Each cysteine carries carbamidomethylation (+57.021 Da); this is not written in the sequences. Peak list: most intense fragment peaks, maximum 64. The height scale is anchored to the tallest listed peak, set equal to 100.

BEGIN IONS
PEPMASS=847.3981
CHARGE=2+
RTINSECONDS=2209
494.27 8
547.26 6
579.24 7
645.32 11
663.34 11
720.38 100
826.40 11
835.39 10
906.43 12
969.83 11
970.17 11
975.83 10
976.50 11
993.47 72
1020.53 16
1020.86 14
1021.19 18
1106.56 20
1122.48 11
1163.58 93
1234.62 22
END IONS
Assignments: 494.27 y4 | 720.38 y6 +PE | 835.39 y7 +D | 906.43 y8 +A | 993.47 y9 +S | 1106.56 y10 +L | 1163.58 y11 +G | 1234.62 y12 +A
Best hit: GWDTAGLSADPETFAR
Est. probability: 0.99
PTMs: none
Formula: C74H108N20O26
Monoisotopic mass: 1692.7744 Da
Error: +4.3 ppm
Intensity explained: 70%
Backbone bonds with an ion: 8 of 15
Observed mass: 1692.782 Da
Peptide ends: one end was not made by the enzyme
Order not fixed by the main ion series: G1-T4, P11-E12, T13-R16

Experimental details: Organism: Arabidopsis thaliana. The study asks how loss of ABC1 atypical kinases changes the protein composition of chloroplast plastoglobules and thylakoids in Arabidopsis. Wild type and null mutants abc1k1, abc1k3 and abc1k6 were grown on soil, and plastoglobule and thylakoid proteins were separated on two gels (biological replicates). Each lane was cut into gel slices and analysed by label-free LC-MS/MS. Conditions of this sample: strain: Col-0; time: 2.5 weeks growth; medium: soil, 16 hour photoperiod. Protease: trypsin. Instrument = Q Exactive.